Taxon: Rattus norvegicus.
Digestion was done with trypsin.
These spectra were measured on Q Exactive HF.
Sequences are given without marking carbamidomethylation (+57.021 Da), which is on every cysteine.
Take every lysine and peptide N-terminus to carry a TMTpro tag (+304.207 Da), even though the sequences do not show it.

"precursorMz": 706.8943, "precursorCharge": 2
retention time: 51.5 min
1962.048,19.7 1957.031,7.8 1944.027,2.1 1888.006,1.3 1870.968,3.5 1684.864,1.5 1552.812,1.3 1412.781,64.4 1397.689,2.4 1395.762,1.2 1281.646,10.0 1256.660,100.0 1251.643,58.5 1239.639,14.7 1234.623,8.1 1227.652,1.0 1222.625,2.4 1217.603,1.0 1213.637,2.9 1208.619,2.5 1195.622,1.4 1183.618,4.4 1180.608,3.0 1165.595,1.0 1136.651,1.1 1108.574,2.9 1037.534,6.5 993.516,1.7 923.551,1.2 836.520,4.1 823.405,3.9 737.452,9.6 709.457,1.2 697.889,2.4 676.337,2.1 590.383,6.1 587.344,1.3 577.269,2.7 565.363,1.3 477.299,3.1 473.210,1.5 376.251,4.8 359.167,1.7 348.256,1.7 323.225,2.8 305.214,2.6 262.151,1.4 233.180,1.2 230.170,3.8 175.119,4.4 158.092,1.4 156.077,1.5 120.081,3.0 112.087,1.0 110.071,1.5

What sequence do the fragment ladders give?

A precursor at m/z 706.8943 with charge 2+ means a neutral mass of 1411.774 Da.

Here is the y series, read from the C-terminus and starting from water plus a proton (19.018):
y1 175.119: +156.101 = R
y2 262.151: +87.032 = S
y(n) 577.269: +315.118 = a gap that could be E + W
y(n) 676.337: +99.068 = V
y(n) 823.405: +147.068 = F
y(n) 1037.534: +214.129 = a gap that could be L/I + T
Taking the last y ion from MH+ leaves 375.25 = A with the terminal +304.21

b series from the N-terminal end, starting value H+ (1.007):
b1 376.251: +375.244 = A with the terminal +304.21
b2 477.299: +101.048 = T
b3 590.383: +113.084 = L/I
b4 737.452: +147.069 = F
b5 836.520: +99.068 = V
b6 923.551: +87.031 = S

Joining the ladders at b 923.551 and y 262.151: 228.09 = a gap that could be M + P, or N + N

Result: ATLFVS<gap 228.09>SR, incomplete where a mass is shown. Read L as L or I.

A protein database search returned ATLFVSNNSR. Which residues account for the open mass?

The gap of 228.09 is NN, calculated 228.086.
Peptide mass: 1411.774 Da (calculated).

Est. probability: 99%
Identified fragments:
y1: 175.119
y2: 262.151
y5: 577.269
y6: 676.337
y7: 823.405
y9: 1037.534
b1: 376.251
b2: 477.299
b3: 590.383
b4: 737.452
b5: 836.520
b6: 923.551
y1-17: 158.092
y3-17: 359.167
y4-17: 473.210
a1: 348.256
a4: 709.457
precursor-18^2+: 697.889
precursor: 1412.781
R-17 immonium: 112.087
F immonium: 120.081
tag ion: 305.214